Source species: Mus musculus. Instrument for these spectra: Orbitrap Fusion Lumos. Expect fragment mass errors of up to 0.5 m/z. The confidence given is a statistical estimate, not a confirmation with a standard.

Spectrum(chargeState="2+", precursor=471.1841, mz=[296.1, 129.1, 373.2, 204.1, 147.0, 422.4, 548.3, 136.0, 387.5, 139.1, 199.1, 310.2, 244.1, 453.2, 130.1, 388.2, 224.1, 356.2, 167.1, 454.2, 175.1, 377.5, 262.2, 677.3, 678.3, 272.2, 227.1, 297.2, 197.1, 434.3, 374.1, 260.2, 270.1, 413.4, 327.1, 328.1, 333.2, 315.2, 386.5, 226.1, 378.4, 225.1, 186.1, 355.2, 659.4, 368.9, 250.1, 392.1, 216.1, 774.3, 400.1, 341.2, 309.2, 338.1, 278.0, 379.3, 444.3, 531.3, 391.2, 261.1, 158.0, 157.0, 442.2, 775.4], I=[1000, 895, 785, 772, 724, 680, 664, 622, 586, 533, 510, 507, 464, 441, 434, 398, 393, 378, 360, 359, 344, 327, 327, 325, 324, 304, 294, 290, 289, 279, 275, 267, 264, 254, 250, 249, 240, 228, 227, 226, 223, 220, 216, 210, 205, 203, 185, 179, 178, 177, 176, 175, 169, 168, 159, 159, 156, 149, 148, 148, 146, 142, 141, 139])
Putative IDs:
1. S[Phospho]PENTEGK	99%
Mods: phosphorylation on S1 | Calculated monoisotopic mass: 940.3539 Da | Source protein: High mobility group nucleosome-binding domain-containing protein 3 (Hmgn3, Q9DCB1) | Taxon: Mus musculus | Order taken from the database: none
Explained peaks: b_3-H3PO4 = 296.1, y_1-H2O = 129.1, y_2 = 204.1, y_1 = 147.0, precursor-H3PO4^2 = 422.4, y_5 = 548.3, b_2-H3PO4 = 167.1, y_6 = 677.3, y_4 = 434.3, y_3 = 333.2, y_3-H2O = 315.2, y_2-H2O = 186.1, y_7 = 774.3